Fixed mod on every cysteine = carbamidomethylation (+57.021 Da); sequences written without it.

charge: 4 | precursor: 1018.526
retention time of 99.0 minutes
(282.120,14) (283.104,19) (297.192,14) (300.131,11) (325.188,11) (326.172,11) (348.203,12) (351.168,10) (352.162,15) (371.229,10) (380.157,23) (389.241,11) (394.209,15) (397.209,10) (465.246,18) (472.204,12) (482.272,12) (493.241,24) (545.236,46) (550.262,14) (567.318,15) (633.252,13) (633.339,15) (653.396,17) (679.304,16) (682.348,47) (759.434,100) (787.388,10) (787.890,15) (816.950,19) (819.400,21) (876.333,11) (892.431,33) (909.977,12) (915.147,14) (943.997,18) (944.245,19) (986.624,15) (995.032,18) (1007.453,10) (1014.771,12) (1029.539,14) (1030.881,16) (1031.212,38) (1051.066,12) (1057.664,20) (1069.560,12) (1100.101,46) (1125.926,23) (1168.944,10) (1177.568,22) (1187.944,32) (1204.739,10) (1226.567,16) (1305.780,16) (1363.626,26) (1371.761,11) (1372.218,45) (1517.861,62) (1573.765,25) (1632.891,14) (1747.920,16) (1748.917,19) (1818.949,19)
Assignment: ANGGPLGEGLDPLHPGGAFDPLGLADDPDTFAELKVKEIK - strong
Matched intensity: 64% | Observed mass: 4070.075 Da
Peak identities: 389.24 (y3), 986.62 (y8), 1057.66 (y9), 1204.74 (y10), 1305.78 (y11), 653.40 (y11++), 1517.86 (y13), 759.43 (y13++), 1632.89 (y14), 816.95 (y14++), 1747.92 (y15), 1818.95 (y16), 909.98 (y16++), 995.03 (y18++), 1100.10 (y20++), 1372.22 (y26++), 915.15 (y26+++), 1030.88 (y29+++), 1125.93 (y32+++), 1168.94 (y33+++), 1187.94 (y34+++), 300.13 (b4), 371.23 (y3-H2O), 282.12 (b4-H2O), 283.10 (b4-NH3), 380.16 (b5-NH3), 493.24 (b6-NH3), 550.26 (b7-NH3), 679.30 (b8-NH3), 325.19 (int(GGPL)), 326.17 (int(LDP)), 348.20 (int(PLH)), 397.21 (int(PLGE)), 545.24 (int(PGGAFD)), 567.32 (int(PLGEGL)), 1031.21 (y29+++ isotope), 1748.92 (y15 isotope)

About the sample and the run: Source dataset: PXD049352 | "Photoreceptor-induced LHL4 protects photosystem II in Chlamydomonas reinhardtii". Material from Chlamydomonas reinhardtii was analysed. Protease used: trypsin. Instrument: Orbitrap Exploris 480.